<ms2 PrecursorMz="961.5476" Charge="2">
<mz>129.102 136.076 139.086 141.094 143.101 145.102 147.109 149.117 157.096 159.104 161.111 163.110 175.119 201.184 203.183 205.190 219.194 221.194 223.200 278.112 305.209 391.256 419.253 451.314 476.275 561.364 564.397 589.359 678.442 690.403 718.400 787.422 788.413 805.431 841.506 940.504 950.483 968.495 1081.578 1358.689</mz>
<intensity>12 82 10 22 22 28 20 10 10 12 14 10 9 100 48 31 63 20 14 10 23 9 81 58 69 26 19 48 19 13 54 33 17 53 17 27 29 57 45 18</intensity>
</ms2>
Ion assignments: 451.314 [y1], 564.397 [y2], 678.442 [y3], 841.506 [y4], 419.253 [b1], 476.275 [b2], 589.359 [b3], 718.400 [b4], 805.431 [b5], 968.495 [b6], 1081.578 [b7], 1358.689 [b9], 787.422 [b5-H2O], 788.413 [b5-NH3], 950.483 [b6-H2O], 391.256 [a1], 561.364 [a3], 690.403 [a4], 940.504 [a6], 278.112 [internal-YN], 136.076 [imm. Y], 305.209 [whole tag]
Best hit: [+304.2054]-NGLESYLYNLK[+304.2054] (0.99)
Modifications: an iTRAQ 8-plex tag on the N-terminus and an iTRAQ 8-plex tag on K11
Calculated monoisotopic mass: 1921.0770 Da
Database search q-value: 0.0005
Observed mass: 1921.081 Da
Order not shown by the fragments: none

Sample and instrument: The sample is from Phaeodactylum tricornutum. Conditions of this sample: material: cells. The protein sample was treated with trypsin for digestion. The data come from LTQ Orbitrap Velos.